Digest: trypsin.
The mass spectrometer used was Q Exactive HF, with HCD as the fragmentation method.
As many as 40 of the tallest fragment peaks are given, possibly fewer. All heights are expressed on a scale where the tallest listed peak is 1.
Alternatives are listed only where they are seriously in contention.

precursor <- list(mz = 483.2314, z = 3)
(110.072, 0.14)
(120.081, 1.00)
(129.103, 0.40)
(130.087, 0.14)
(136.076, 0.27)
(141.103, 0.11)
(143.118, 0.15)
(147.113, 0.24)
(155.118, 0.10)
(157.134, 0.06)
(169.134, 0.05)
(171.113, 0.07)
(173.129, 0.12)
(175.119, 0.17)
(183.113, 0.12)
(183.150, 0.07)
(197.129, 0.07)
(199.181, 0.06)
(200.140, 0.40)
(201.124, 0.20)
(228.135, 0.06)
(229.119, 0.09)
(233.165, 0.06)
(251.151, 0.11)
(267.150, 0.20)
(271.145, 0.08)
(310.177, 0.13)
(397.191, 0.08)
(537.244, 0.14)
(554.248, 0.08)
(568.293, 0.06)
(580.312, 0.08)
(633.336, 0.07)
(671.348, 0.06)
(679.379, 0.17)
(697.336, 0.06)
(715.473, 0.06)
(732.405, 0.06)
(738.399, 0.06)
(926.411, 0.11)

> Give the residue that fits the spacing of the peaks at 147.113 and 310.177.
For a gap of 163.064, the match is tyrosine (Y), with residue mass 163.063.

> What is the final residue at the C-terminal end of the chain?
Lysine, written K.

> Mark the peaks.
imm(F) = 120.081 | y1-H2O = 129.103 | y1-NH3 = 130.087 | imm(Y) = 136.076 | y1 = 147.113 | a2 = 200.140 | b2 = 228.135 | y2 = 310.177 | y6-H2O²⁺ = 397.191 | y8²⁺ = 537.244 | y4 = 554.248 | y7 = 926.411

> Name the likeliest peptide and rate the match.
NIFFDEKDEYK 99%

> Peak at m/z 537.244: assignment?
Peak at m/z 537.244, assigned y8²⁺: the last 8 residues (FDEKDEYK), charge 2+.

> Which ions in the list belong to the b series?
b2.

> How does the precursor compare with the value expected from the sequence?
Using the theoretical m/z of 483.2295, one obtains an error of +3.9 ppm.

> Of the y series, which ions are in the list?
y1, y2, y4, y7 and y8.